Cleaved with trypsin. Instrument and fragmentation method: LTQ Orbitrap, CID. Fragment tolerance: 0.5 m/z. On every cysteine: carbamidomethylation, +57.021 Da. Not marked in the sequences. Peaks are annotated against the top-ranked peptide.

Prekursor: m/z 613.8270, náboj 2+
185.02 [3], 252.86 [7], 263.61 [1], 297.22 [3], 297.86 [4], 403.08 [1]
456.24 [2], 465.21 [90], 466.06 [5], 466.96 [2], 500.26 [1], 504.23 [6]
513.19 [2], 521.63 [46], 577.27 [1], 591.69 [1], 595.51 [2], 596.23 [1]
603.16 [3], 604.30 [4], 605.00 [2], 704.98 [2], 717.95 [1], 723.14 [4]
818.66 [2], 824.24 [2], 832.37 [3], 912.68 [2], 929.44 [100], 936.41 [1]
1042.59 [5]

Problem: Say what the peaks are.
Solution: y4 (403.08) | y5 (504.23) | y6 (603.16) | y8 (832.37) | y9 (929.44) | y9++ (465.21) | y10 (1042.59) | y10++ (521.63) | b2 (185.02) | b3 (297.86) | b7 (723.14) | y9-H2O++ (456.24)

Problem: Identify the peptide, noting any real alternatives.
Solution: IAIPNDVTNGGR - 0.99